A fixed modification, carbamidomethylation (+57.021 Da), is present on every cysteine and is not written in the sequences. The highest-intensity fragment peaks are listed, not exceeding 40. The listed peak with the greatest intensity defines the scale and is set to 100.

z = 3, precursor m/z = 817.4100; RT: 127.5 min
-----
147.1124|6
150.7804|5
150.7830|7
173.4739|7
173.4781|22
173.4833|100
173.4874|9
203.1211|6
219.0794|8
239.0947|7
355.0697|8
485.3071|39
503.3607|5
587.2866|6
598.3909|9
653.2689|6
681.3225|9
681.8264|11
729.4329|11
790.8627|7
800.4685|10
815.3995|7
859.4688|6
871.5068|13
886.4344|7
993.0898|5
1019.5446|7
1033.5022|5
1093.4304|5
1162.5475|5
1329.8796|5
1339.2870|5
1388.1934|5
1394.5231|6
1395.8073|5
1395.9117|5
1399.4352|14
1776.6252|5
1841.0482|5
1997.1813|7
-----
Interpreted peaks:
* 147.11 = y1 +K
* 485.31 = y4 +PQL
* 598.39 = y5 +L
* 729.43 = y6 +M
* 800.47 = y7 +A
* 871.51 = y8 +A
* 587.29 = b6
* 815.40 = b8 +LD
* 886.43 = b9 +A
* 1033.50 = b10 +F
* 1162.55 = b11 +E
* 203.12 = a2
Candidates, best first:
1. VMGLGELDAFEQAAM(+15.99)AAMLPQLK	99%
Modifications: oxidation on M15
Elemental formula: C107H176N26O33S3
Precursor mass error: +1.1 ppm
Bond coverage: 11 of 22
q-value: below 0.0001
Protein: malate dehydrogenase (MDH2, P93106)
Location: 315-337

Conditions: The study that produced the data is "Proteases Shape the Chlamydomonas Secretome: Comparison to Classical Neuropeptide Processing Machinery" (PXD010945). Sample origin: Chlamydomonas reinhardtii. Sample conditions: material: soluble secretome of mating gametes; extract: SDS-PAGE gel slice, tryptic digest. Digestion: trypsin. These are HCD spectra acquired on Orbitrap Fusion.